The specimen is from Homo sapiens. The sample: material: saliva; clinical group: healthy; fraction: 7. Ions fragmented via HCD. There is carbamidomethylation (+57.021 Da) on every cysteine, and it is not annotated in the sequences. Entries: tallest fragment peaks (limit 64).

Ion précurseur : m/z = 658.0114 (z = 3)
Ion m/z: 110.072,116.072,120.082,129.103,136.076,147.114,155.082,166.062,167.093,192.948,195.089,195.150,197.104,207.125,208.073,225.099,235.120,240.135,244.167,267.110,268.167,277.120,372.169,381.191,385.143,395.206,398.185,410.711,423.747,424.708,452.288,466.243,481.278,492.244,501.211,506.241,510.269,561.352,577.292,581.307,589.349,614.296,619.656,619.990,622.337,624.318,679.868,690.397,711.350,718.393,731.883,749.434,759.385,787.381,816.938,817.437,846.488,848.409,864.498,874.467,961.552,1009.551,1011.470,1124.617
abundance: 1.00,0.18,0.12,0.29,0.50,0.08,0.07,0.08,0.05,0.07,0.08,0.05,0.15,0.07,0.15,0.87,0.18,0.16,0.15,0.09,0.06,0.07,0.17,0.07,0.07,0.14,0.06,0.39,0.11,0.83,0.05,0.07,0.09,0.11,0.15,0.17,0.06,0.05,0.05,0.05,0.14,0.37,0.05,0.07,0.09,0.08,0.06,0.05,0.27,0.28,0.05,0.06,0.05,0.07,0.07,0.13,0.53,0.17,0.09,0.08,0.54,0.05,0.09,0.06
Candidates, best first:
* SHFELPHYPGLLAHQ(+0.98)KP [99%]
Mods: deamidation on Q15
Elemental formula: C93H134N24O24
Backbone bonds with an ion: 12 of 16
Order taken from the database: S1-H2, G10-L12, H14-Q15
Ion assignments: 110.072 [imm H], 116.072 [y1], 120.082 [imm F], 136.076 [imm Y], 155.082 [int(PG)], 197.104 [a2], 207.125 [int(PH-28)], 225.099 [b2], 235.120 [int(PH)], 244.167 [y2], 267.110 [int(HQ(+0.98))], 268.167 [int(PGL)], 277.120 [int(FE)], 372.169 [b3], 395.206 [int(HQ(+0.98)K)], 398.185 [int(PHY)], 424.708 [b7^2+], 452.288 [int(PGLLA)], 466.243 [int(AHQ(+0.98)K)], 481.278 [y9^2+], 501.211 [b4], 506.241 [b8^2+], 510.269 [y4], 581.307 [y5], 589.349 [int(PGLLAH)], 614.296 [b5], 679.868 [y12^2+], 711.350 [b6], 731.883 [b13^2+], 848.409 [b7], 864.498 [y8], 874.467 [y15^2+], 961.552 [y9], 1011.470 [b8], 1124.617 [y10]